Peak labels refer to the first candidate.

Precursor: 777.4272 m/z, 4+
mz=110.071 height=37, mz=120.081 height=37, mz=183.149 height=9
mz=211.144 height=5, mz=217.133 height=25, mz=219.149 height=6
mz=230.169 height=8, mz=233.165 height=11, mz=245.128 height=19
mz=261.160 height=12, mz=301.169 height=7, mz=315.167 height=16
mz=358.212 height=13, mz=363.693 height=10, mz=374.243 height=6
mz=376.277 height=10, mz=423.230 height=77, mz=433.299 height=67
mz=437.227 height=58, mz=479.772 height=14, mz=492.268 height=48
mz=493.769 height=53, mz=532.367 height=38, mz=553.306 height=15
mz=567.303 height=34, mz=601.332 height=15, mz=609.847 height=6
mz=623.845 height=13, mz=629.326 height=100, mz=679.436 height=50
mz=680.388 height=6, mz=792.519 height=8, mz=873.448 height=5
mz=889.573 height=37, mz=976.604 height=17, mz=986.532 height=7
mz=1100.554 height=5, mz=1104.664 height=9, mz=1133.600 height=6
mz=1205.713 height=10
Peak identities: 110.071 (imm(H)); 120.081 (imm(F)); 183.149 (int PI-CO); 211.144 (int PI); 217.133 (int PF-CO); 230.169 (intact tag); 233.165 (int FL-CO); 245.128 (int PF); 261.160 (int FL); 315.167 (b3++); 358.212 (int PFL); 363.693 (b4++); 374.243 (int LFI); 376.277 (y1); 433.299 (y2); 437.227 (b5++); 492.268 (b2); 493.769 (b6++); 532.367 (y3); 567.303 (b7++); 601.332 (a3); 623.845 (b8++); 629.326 (b3); 679.436 (y4); 680.388 (b9++); 792.519 (y5); 873.448 (b5); 889.573 (y6); 976.604 (y7); 986.532 (b6); 1100.554 (b16-H2O++); 1104.664 (y8); 1133.600 (b7); 1205.713 (y9)
Interpretation: (tmt)-FDHPFLFIIFEEHTQSPIFVGK(tmt) (50%); else (tmt)-FDHPFLFIIFEEHTQSPLFVGK(tmt) (50%)

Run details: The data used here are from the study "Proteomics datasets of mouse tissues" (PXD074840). The sample was prepared from Mus musculus. Sample conditions: strain: C57BL/6N; sex: male and female mixed in TMT set. The peptides come from proteins digested with trypsin. The peptide ions were fragmented by HCD; the mass spectrometer was Orbitrap Exploris 240.